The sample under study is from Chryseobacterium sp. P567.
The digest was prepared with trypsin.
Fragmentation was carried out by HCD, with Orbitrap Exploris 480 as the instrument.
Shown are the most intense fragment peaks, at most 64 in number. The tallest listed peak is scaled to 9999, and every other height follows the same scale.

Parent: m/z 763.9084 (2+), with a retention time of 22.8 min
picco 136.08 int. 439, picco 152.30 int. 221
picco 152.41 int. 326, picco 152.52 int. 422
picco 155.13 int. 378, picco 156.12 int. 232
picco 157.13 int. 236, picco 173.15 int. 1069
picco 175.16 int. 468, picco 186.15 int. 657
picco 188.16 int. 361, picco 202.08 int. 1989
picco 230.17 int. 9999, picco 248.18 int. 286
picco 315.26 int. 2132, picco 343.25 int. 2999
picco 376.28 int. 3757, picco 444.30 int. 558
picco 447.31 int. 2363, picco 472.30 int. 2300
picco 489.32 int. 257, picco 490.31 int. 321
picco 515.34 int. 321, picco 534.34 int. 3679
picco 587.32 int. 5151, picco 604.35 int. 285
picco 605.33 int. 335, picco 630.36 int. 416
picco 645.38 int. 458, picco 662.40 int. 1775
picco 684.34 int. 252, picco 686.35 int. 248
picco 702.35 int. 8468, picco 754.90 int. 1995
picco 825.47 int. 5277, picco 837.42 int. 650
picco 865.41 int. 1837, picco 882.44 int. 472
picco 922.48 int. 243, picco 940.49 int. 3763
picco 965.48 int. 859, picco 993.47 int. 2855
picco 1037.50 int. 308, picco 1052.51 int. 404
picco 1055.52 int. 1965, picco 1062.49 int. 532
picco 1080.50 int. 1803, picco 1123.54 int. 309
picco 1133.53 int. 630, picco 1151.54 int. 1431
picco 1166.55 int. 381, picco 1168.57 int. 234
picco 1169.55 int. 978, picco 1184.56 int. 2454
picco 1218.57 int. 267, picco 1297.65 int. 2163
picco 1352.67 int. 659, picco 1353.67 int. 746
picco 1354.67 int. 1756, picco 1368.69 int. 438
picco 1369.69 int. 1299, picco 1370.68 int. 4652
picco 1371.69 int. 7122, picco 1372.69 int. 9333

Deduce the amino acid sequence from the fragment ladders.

At charge 2+, a precursor m/z of 763.9084 gives a neutral mass of 1525.802 Da.

For the y series, read from the C-terminus and start from water plus a proton (19.018):
y1 376.28: +357.26 = K(+229.16)
y2 447.31: +71.03 = A
y3 534.34: +87.03 = S
y4 662.40: +128.06 = Q
y5 825.47: +163.07 = Y
y6 940.49: +115.02 = D
y7 1055.52: +115.03 = D
y8 1184.56: +129.04 = E
Between the last y ion and the whole peptide (MH+): 342.25 = L/I with the terminal +229.16

b ladder as read from the N-terminus, with a proton (1.007) as the base:
b1 343.25: +342.24 = L/I with the terminal +229.16
b2 472.30: +129.05 = E
b3 587.32: +115.02 = D
b4 702.35: +115.03 = D
b5 865.41: +163.06 = Y
b6 993.47: +128.06 = Q
b7 1080.50: +87.03 = S
b8 1151.54: +71.04 = A
From the last b ion to the whole peptide (MH+ - H2O): 357.26 = K(+229.16)

The peptide assignment is [+229.1629]-LEDDYQSAK[+229.1629], for which the calculated mass is 1525.803 Da. The masses do not tell L from I, so that choice is not read from the ladders.

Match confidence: secure, 99%
Peak labels: 376.28 (y1 +K[+229.1629]); 447.31 (y2 +A); 534.34 (y3 +S); 662.40 (y4 +Q); 825.47 (y5 +Y); 940.49 (y6 +D); 1055.52 (y7 +D); 1184.56 (y8 +E); 343.25 (b1 +[+229.1629]-L); 472.30 (b2 +E); 587.32 (b3 +D); 702.35 (b4 +D); 865.41 (b5 +Y); 993.47 (b6 +Q); 1080.50 (b7 +S); 1151.54 (b8 +A); 645.38 (y4-NH3); 922.48 (y6-H2O); 1037.50 (y7-H2O); 1166.55 (y8-H2O); 684.34 (b4-H2O); 1062.49 (b7-H2O); 1133.53 (b8-H2O); 315.26 (a1); 444.30 (a2); 837.42 (a5); 965.48 (a6); 1052.51 (a7); 1123.54 (a8); 754.90 (p-H2O^2); 136.08 (Imm-Y); 230.17 (cleaved tag)